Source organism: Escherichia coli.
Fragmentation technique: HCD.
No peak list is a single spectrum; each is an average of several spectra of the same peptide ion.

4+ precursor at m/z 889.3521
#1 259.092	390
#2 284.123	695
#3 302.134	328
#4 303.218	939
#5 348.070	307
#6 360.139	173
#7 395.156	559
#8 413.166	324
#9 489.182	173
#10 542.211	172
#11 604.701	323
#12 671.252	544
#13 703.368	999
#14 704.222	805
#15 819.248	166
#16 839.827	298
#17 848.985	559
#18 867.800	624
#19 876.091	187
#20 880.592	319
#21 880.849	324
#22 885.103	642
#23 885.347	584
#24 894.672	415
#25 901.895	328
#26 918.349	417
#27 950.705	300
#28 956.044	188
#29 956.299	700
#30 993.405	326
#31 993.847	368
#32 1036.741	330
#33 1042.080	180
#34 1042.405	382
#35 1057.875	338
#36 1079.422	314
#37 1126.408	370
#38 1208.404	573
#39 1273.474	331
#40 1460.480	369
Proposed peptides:
1. EATEEELAHGHVHGAHDHHHDHDHDGC(cam)C(cam)GGHG (confidence 90%)
Mods: carbamidomethylation on C27 and carbamidomethylation on C28
Chemical formula: C142H196N54O52S2
Monoisotopic mass: 3553.3794 Da
Explained intensity: 67%
Protein: FKBP-type peptidyl-prolyl cis-trans isomerase SlyD (slyD, P0A9K9)
Protein positions: 141-172
Taxon: Escherichia coli
Residues the ladder does not order: E1-T3, G10-V12, G14-A15, H16-D17, H20-D21, H22-D23, G26-G32
Annotated peaks:
mz,ion
259.092,int EE
284.123,b3-H2O
302.134,b3
360.139,int TEE
413.166,b4-H2O
489.182,int TEEE
542.211,b5-H2O
604.701,y11^2
671.252,b6-H2O
704.222,y7
819.248,y8
848.985,y23^3
867.800,y15^2
885.103,prec-NH3^4
885.347,prec-NH3^4 13C
894.672,y24^3
901.895,b17-H2O^2
918.349,y25^3
956.044,y26^3
956.299,y9
993.847,y17^2
1042.080,y28^3
1042.405,y28^3 13C
1057.875,y19^2
1126.408,y20^2
1208.404,y11
1460.480,y13